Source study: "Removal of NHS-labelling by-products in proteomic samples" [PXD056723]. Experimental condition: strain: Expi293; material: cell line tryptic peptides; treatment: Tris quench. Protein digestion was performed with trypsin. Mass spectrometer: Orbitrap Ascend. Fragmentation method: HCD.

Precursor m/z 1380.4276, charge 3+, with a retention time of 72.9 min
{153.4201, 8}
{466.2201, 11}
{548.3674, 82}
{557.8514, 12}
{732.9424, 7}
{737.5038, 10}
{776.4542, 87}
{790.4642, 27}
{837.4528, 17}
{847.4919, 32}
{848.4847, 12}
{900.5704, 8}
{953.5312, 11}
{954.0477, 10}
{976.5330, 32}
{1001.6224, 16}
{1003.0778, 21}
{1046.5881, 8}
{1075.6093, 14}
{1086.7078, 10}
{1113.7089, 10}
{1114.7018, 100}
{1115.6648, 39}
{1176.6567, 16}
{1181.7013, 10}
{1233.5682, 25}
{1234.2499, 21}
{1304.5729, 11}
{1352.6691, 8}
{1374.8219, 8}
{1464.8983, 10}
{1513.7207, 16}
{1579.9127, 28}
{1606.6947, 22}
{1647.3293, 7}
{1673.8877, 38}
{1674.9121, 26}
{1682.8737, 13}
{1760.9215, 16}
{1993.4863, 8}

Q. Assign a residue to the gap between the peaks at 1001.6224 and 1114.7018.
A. Measured gap 113.0794 versus residue mass 113.0841: a match to leucine or isoleucine (L/I).

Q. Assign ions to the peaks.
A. {"548.37": "y2 +PK[+304.2071]", "776.45": "y4 +PM", "847.49": "y5 +A", "976.53": "y6 +E", "1075.61": "y7 +V", "1176.66": "y8 +T", "1673.89": "y13", "837.45": "y13^2", "1760.92": "y14 +S", "737.50": "b1 +[+304.2071]-K[+304.2071]", "900.57": "b2 +Y", "1001.62": "b3 +T", "1114.70": "b4 +L", "557.85": "b4^2", "1464.90": "b8", "732.94": "b8^2", "1579.91": "b9 +D", "790.46": "b9^2", "953.53": "b12^2 +PTQ", "1003.08": "b13^2 +V", "1046.59": "b14^2 +S", "1086.71": "a4"}

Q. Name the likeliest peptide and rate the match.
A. [+304.2071]-K[+304.2071]YTLPPGVDPTQVSSSLSPEGTLTVEAPMPK[+304.2071]
ID confidence: very strong, 99%